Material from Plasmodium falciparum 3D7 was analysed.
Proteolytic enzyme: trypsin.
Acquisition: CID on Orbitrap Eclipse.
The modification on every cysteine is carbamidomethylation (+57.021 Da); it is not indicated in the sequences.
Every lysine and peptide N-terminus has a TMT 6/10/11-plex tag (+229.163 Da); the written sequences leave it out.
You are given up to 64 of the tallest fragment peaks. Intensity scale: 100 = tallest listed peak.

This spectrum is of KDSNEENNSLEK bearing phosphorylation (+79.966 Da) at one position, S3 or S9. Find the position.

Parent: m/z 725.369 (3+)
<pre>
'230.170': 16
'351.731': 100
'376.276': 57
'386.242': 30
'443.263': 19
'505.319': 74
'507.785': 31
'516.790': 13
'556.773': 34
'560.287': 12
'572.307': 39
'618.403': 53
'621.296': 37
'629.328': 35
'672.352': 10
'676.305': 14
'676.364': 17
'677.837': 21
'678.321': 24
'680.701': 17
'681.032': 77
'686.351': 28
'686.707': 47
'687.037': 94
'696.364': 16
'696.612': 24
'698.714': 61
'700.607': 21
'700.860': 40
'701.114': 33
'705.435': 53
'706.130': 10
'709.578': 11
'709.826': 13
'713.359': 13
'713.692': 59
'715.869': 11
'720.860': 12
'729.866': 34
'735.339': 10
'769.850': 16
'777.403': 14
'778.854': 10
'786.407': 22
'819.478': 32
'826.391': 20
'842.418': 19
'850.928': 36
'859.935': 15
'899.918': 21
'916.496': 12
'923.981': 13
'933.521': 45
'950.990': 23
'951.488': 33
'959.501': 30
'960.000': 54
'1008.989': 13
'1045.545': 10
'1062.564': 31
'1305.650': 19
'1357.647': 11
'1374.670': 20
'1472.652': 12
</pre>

The fragment evidence, b6++ at 621.296, y4 at 705.435 and y6 at 933.521, agrees with S3 but not with S9. Assigned site S3: KDS[Phospho]NEENNSLEK.

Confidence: 99%
Peaks accounted for: y1 (376.276), y2 (505.319), y3 (618.403), y4 (705.435), y5 (819.478), y6 (933.521), y7 (1062.564), y9 (1305.650), y10 (1472.652), b2++ (351.731), b5++ (556.773), b6++ (621.296), b7++ (678.321), b8++ (735.339), b9++ (778.854), b11++ (899.918), y6-NH3 (916.496), y7-NH3 (1045.545), y10-H3PO4 (1374.670), b3-H3PO4++ (386.242), b4-H3PO4++ (443.263), b5-H3PO4++ (507.785), b6-H3PO4++ (572.307), b7-H3PO4++ (629.328), b8-H3PO4++ (686.351), b9-H3PO4++ (729.866), b9-H2O++ (769.850), b10-H3PO4++ (786.407), b10-H2O++ (826.391), b11-H3PO4++ (850.928), cleaved tag (230.170)